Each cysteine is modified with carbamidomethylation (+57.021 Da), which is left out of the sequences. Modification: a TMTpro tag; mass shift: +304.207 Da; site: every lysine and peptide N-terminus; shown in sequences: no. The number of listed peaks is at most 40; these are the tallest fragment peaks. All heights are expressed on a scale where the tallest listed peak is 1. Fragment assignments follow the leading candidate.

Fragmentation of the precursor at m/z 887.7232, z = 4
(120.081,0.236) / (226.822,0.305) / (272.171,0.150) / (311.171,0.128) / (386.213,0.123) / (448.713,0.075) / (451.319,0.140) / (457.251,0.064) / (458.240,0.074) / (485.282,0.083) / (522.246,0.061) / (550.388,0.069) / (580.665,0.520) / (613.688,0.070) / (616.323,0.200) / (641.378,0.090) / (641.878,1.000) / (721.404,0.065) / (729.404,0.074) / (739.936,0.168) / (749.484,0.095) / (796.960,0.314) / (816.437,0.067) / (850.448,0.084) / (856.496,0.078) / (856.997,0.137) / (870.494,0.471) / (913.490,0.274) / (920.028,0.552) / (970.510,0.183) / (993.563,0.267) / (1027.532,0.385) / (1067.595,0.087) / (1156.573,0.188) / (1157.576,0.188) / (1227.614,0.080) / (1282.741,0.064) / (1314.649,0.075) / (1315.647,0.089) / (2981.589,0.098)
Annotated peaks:
120.081,Imm-F
272.171,y2+
311.171,internal-PVN
386.213,y3+
457.251,y8++
458.240,internal-PVNF
485.282,y4+
616.323,y5+
641.878,b6++
721.404,b4+
729.404,y6+
739.936,b8++
796.960,b9++
816.437,y7+
850.448,b5+
870.494,b10++
913.490,y8+
920.028,b11++
970.510,y9+
993.563,b12++
1027.532,y10+
1156.573,y11+
1157.576,y11+ 13C
1227.614,y12+
1282.741,b6+
1314.649,y13+
1315.647,y13+ 13C
Candidate: ETSVEKPVNFVFFTSAEGGPSLMVNPR
Assignment confidence: high, 99%
Mods: only the fixed ones
Precursor error: -1.2 ppm
Protein: Transport protein involved in the [Fe-S] cluster assembly (sufD, Q6MRA4)
Location: 140-166
Species: Bdellovibrio bacteriovorus

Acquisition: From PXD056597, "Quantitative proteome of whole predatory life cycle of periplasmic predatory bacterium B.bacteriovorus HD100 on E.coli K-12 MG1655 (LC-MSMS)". Biological source: Bdellovibrio bacteriovorus HD100. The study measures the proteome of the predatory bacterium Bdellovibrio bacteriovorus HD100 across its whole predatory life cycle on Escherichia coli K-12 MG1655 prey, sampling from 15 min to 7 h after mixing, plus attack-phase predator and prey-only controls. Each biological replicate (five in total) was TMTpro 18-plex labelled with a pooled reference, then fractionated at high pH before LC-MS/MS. The sample: strain: HD100 and K-12 MG1655; material: cell pellet; genotype: wild type; medium: Ca/HEPES buffer. Proteins were cut into peptides with trypsin. The mass spectrometer was Orbitrap Fusion Lumos.